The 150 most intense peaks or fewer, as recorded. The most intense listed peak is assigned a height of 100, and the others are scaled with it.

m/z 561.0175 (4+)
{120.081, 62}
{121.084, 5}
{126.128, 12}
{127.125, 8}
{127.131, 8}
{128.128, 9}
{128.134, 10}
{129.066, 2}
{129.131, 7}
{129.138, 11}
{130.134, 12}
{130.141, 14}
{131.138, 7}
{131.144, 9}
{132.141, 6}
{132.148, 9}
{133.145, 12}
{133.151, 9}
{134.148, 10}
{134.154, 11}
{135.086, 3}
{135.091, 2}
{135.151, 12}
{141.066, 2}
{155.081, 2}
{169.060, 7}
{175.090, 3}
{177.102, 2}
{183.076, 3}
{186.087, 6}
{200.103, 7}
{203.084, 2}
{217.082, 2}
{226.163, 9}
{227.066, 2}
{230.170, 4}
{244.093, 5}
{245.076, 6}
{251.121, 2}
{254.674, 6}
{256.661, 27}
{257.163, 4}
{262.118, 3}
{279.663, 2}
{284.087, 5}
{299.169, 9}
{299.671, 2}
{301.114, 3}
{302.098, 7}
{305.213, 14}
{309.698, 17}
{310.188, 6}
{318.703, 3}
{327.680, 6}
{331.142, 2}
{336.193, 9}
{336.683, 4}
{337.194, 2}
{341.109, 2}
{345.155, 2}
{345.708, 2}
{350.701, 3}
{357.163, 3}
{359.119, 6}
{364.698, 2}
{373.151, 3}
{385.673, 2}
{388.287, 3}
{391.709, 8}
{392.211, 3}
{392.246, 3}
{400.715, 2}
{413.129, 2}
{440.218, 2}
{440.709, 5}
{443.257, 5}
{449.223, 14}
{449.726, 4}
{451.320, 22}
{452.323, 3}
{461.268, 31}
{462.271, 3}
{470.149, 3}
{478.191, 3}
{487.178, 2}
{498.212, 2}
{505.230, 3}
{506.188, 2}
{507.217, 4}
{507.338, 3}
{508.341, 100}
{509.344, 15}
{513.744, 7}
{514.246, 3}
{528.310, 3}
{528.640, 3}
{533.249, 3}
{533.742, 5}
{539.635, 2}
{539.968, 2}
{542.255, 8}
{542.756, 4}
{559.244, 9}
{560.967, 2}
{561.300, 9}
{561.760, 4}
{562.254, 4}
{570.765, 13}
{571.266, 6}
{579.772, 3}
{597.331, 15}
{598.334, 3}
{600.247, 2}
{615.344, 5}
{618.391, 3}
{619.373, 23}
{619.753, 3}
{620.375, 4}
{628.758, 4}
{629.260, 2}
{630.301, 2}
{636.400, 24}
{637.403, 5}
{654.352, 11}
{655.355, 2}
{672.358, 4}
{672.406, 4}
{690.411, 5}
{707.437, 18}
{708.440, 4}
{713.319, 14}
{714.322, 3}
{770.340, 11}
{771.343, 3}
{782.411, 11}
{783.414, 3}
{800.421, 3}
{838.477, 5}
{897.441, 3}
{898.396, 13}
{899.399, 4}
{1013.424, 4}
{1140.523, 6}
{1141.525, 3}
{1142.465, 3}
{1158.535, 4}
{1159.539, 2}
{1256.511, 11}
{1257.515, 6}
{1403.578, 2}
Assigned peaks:
y1 +K[+304.2071] 451.32
y1 2+ 226.16
y2 +G 508.34
y2 2+ 254.67
y3 +Q 636.40
y3 2+ 318.70
y4 +A 707.44
y5 +M 838.48
b1 +[+304.2071]-S 392.25
b2 +S[+79.9663] 559.24
b4 +PG 713.32
b5 +G 770.34
b6 +Q 898.40
b7 +D 1013.42
b8 +E 1142.47
b10 +GG 1256.51
b11 +F 1403.58
y3-H2O 618.39
y3-NH3 619.37
y3-NH3 2+ 310.19
y4-NH3 690.41
y4-NH3 2+ 345.71
b2-H3PO4 461.27
b4-H3PO4 615.34
b5-H3PO4 672.36
b6-H3PO4 800.42
b10-H3PO4 1158.54
internal-PG 155.08
internal-MA-CO 175.09
internal-GQ 186.09
internal-AQ 200.10
internal-MA 203.08
internal-DE-CO 217.08
internal-DE-H2O 227.07
internal-QD 244.09
internal-DE 245.08
internal-GGF 262.12
internal-DEG-H2O 284.09
internal-GQD 301.11
internal-DEG 302.10
internal-MAQ 331.14
internal-DEGG 359.12
F immonium 120.08
whole tag 305.21
tag reporter 126.13
tag reporter 127.13
tag reporter 127.13
tag reporter 128.13
tag reporter 128.13
tag reporter 129.13
tag reporter 129.14
tag reporter 130.13
tag reporter 130.14
tag reporter 131.14
tag reporter 131.14
tag reporter 132.14
tag reporter 132.15
tag reporter 133.15
tag reporter 133.15
tag reporter 134.15
tag reporter 134.15
tag reporter 135.15
F immonium iso1 121.08
y1 iso1 452.32
b2-H3PO4 iso1 462.27
y2 iso1 509.34
y3-NH3 iso1 620.38
y3 iso1 637.40
y4 iso1 708.44
b4 iso1 714.32
b5 iso1 771.34
b6 iso1 899.40
b10-H3PO4 iso1 1159.54
b10 iso1 1257.52
Ranked matches:
1. [+304.2071]-SS[+79.9663]PGGQDEGGFMAQGK[+304.2071]: 0.98
Monoisotopic mass: 2240.0430 Da
Error: -0.9 ppm
Matched intensity: 67%
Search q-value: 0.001
Organism: Homo sapiens
Neutral mass: 2240.041 Da
Stretches of unproven order: P3-G4

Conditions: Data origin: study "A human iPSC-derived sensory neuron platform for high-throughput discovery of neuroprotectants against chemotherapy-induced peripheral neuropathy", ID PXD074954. Taxon: Homo sapiens. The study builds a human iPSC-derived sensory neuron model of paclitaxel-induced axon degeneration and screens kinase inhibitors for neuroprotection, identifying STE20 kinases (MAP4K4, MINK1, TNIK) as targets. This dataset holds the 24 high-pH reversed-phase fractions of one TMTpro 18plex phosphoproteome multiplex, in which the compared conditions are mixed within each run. Recorded for this sample: run type: fraction series; extract: Fe-NTA phosphopeptide enrichment; fraction: 4. The protein sample was treated with trypsin for digestion. Mass spectrometer Orbitrap Ascend, fragmentation HCD.